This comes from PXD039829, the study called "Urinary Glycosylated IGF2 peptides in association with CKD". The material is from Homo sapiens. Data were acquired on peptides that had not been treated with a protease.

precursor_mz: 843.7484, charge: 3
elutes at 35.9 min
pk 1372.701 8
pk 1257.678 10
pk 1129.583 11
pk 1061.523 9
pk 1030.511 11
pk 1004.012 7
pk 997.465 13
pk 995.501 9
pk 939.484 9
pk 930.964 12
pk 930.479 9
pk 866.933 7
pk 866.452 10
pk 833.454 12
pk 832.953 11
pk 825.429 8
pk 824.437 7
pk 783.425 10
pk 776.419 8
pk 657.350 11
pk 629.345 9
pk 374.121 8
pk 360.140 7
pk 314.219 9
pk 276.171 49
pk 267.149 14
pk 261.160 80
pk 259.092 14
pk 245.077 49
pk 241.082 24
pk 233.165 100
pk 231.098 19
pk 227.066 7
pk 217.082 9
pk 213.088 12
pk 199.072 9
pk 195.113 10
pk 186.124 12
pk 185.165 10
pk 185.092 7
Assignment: IFFKGKWERPFEVKDTEEED, 90%
Modifications: none
Chemical formula: C117H169N27O36
Theoretical neutral mass: 2528.2224 Da
Matched intensity: 71%
Backbone bonds with an ion: 5 of 19
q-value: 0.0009
From protein: Alpha-1-antitrypsin (SERPINA1, P01009)
Measured neutral mass: 2528.223 Da
Stretches of unproven order: I1-F2, G5-E12, K14-D20
Peaks accounted for:
pk 1372.701 8 ?
pk 1257.678 10 ?
pk 1129.583 11 ?
pk 1061.523 9 y17²⁺
pk 1030.511 11 ?
pk 1004.012 7 ?
pk 997.465 13 y16²⁺
pk 995.501 9 ?
pk 939.484 9 ?
pk 930.964 12 ?
pk 930.479 9 ?
pk 866.933 7 ?
pk 866.452 10 ?
pk 833.454 12 b13²⁺ M+1
pk 832.953 11 b13²⁺
pk 825.429 8 ?
pk 824.437 7 b13-NH3²⁺
pk 783.425 10 b12²⁺
pk 776.419 8 ?
pk 657.350 11 ?
pk 629.345 9 ?
pk 374.121 8 y3-H2O
pk 360.140 7 internal TEE
pk 314.219 9 internal KGK
pk 276.171 49 internal FK
pk 267.149 14 ?
pk 261.160 80 b2
pk 259.092 14 internal EE
pk 245.077 49 y2-H2O
pk 241.082 24 internal EE-H2O
pk 233.165 100 a2
pk 231.098 19 internal TE
pk 227.066 7 ?
pk 217.082 9 internal DT
pk 213.088 12 internal TE-H2O
pk 199.072 9 internal DT-H2O
pk 195.113 10 ?
pk 186.124 12 internal KG
pk 185.165 10 ?
pk 185.092 7 ?